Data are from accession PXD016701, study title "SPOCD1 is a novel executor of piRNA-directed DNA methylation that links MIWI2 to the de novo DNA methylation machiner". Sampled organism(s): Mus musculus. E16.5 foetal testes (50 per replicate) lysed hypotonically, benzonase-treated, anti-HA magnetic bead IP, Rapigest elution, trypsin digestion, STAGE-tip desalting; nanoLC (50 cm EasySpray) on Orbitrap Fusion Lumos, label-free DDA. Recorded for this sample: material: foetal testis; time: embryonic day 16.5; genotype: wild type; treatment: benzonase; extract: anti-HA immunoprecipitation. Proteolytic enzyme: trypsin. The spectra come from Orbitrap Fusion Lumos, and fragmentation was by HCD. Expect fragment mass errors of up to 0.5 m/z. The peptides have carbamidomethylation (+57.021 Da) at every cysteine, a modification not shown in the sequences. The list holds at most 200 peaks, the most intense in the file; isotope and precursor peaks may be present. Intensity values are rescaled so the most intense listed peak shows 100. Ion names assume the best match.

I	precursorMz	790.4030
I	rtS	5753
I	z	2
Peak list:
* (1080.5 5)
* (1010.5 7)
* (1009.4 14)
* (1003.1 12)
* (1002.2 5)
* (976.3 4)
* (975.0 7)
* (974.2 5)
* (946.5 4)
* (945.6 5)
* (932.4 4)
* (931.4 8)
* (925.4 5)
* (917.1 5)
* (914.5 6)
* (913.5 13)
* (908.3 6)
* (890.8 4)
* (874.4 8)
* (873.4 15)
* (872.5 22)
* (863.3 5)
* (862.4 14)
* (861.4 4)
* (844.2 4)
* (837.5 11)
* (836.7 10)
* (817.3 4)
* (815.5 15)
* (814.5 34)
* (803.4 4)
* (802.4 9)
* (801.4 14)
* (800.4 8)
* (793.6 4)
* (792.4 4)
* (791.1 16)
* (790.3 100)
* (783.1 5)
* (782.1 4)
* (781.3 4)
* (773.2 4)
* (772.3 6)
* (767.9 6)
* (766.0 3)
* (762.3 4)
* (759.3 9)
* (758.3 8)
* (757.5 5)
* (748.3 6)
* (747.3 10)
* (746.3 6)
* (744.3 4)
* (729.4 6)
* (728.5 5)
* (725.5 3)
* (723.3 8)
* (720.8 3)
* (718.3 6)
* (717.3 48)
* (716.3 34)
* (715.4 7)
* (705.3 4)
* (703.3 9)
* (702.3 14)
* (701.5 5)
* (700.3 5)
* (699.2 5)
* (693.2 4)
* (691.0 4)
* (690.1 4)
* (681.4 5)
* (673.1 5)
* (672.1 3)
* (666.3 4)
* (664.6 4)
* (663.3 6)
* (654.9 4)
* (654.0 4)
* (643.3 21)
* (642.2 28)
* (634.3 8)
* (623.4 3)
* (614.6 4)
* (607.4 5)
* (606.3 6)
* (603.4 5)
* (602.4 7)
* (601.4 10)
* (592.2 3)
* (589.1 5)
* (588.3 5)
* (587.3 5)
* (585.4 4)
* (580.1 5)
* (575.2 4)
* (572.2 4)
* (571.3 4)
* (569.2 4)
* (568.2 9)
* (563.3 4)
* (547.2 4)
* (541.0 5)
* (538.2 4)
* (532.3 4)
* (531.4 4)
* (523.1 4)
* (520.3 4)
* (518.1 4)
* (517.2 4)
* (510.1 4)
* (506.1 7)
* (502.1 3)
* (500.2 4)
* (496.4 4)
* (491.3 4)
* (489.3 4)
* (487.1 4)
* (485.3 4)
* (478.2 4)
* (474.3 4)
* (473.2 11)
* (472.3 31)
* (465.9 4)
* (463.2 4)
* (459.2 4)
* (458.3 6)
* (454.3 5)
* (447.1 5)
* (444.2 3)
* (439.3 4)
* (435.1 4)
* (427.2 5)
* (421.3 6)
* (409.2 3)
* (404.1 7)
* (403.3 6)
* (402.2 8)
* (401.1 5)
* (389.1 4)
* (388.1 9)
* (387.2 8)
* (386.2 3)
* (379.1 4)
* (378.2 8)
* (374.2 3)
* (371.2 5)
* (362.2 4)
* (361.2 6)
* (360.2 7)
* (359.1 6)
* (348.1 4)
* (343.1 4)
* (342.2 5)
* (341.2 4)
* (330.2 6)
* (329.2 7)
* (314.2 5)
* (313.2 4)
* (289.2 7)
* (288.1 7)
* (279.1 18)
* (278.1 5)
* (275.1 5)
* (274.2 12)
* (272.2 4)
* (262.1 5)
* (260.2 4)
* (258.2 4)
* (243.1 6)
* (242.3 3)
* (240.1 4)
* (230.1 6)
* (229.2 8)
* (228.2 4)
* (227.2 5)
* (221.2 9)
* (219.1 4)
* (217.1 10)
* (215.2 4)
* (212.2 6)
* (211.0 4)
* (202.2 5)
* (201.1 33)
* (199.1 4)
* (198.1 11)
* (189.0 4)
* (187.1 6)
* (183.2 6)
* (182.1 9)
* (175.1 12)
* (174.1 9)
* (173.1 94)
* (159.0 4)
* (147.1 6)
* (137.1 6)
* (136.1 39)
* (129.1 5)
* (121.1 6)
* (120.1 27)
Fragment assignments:
  173.1 a2
  201.1 b2
  472.3 a5
  120.1 Imm-F
  862.4 y8
  1009.4 y9
  175.1 y1
  274.2 y2
  747.3 y7
  387.2 b4
  634.3 y6
  1010.5 y9 isotope
  748.3 y7 isotope
  359.1 a4
  700.3 b7-H2O
  1080.5 y10
  863.3 y8 isotope
  547.2 y5
  571.3 b6
  240.1 b3-H2O
  258.2 b3
Call: VTGELAFDISSADVR (confident)
Formula: C68H110N18O25
Backbone bonds with an ion: 11 of 14
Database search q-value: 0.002
Protein: Condensin-2 complex subunit G2 (Ncapg2, Q6DFV1)
Location: 422-436
Order taken from the database: V1-T2, S11-D13